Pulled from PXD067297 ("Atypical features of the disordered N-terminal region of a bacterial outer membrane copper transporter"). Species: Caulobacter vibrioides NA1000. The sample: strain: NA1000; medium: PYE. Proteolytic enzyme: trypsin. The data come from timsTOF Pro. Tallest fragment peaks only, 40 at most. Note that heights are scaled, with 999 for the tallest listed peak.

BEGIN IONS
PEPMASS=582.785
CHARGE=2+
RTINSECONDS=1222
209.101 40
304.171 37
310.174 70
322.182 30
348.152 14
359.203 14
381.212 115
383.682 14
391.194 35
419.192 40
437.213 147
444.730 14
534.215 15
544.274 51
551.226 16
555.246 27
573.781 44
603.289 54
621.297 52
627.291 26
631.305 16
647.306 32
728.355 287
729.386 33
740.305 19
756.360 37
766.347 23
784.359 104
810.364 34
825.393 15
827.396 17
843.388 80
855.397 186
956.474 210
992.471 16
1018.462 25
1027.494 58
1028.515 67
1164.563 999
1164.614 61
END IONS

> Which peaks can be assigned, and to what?
mz,ion
209.101,b2
304.171,b3-H2O
310.174,y2
322.182,b3
348.152,int(PSY)
381.212,y3
383.682,b7-H2O^2+
419.192,b8-H2O^2+
437.213,b4
544.274,y4
573.781,precursor-H2O^2+
603.289,b6-H2O
621.297,b6
631.305,y5
728.355,y6
756.360,a7
766.347,b7-H2O
784.359,b7
827.396,a8
843.388,y7
855.397,b8
956.474,y8
1018.462,b9
1027.494,y9
1164.563,precursor

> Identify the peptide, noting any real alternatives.
HALDPSYAYK
Posterior probability: 0.99

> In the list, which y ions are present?
y2, y3, y4, y5, y6, y7, y8 and y9.

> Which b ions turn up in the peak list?
b2, b3, b4, b6, b7, b8 and b9.

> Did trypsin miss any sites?
Zero.